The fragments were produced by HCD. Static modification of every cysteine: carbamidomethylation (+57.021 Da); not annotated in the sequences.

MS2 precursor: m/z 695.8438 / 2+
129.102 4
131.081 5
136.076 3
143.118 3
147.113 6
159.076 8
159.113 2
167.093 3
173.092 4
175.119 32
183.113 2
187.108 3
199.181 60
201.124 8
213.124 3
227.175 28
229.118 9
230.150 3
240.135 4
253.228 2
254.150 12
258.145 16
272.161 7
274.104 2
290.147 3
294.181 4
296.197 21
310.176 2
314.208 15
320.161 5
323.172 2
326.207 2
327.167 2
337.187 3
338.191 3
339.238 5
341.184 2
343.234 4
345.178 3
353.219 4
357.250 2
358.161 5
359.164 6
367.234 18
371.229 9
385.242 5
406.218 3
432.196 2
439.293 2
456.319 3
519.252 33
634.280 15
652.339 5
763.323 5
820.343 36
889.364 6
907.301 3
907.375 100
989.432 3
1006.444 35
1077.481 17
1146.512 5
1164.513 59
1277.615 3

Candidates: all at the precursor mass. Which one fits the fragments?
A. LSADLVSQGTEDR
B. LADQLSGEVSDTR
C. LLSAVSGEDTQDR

C, i.e. LLSAVSGEDTQDR.

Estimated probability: 99%
Assignments:
| m/z | ion |
|---|---|
| 175.119 | y1 |
| 290.147 | y2 |
| 519.252 | y4 |
| 634.280 | y5 |
| 763.323 | y6 |
| 820.343 | y7 |
| 907.375 | y8 |
| 1006.444 | y9 |
| 1077.481 | y10 |
| 1164.513 | y11 |
| 227.175 | b2 |
| 314.208 | b3 |
| 385.242 | b4 |
| 889.364 | y8-H2O |
| 1146.512 | y11-H2O |
| 296.197 | b3-H2O |
| 367.234 | b4-H2O |
| 199.181 | a2 |
| 357.250 | a4 |
| 131.081 | int SA-CO |
| 159.076 | int SA |
| 159.113 | int VS-CO |
| 183.113 | int LS-H2O |
| 187.108 | int VS |
| 201.124 | int LS |
| 240.135 | int SAV-H2O |
| 254.150 | int LSA-H2O |
| 258.145 | int SAV |
| 272.161 | int LSA |
| 274.104 | int SGE |
| 345.178 | int SAVS |
| 371.229 | int LSAV |